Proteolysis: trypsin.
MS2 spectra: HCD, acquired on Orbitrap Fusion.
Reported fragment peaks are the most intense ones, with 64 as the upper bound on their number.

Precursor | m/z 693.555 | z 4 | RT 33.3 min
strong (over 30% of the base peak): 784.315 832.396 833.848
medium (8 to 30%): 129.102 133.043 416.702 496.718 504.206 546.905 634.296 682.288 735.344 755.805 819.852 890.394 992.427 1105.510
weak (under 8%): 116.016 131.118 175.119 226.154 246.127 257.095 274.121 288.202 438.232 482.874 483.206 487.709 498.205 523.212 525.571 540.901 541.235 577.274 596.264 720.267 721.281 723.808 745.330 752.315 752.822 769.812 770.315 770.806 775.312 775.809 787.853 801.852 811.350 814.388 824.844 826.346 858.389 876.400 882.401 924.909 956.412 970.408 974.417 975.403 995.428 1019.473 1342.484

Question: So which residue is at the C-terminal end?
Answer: Arginine (R).

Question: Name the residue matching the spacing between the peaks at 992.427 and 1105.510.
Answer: Difference 113.083, in line with leucine or isoleucine (L/I) (residue mass 113.084).

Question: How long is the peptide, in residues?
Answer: It has 26 residues.

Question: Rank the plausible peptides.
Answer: KPPDAGGC(cam)VHGDGDM(ox)GVLC(cam)PTGC(cam)ELR, high, 99%

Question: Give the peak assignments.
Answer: 832.396 y7; 784.315 b16 2+; 833.848 b17 2+; 992.427 y8; 133.043 immonium C(cam); 416.702 y7 2+; 890.394 b18 2+; 682.288 b14 2+; 755.805 b15 2+; 1105.510 y9; 735.344 y6; 634.296 y5; 496.718 y8 2+; 504.206 b15 3+; 814.388 y7-H2O; 523.212 b16 3+; 274.121 LC(cam) internal; 970.408 b19 2+; 775.809 b16-NH3 2+; 288.202 y2; 175.119 y1; 824.844 b17-H2O 2+; 226.154 b2; 487.709 y8-H2O 2+; 1019.473 b10; 775.312 b16-H2O 2+; 974.417 y8-H2O; 975.403 y8-NH3; 596.264 b12 2+; 577.274 y4; 438.232 b4; 246.127 LC(cam)-CO internal

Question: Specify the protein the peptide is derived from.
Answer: Fibrinogen beta chain (Fgb, P14480), residues 76 to 101.

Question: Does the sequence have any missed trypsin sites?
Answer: Zero missed sites.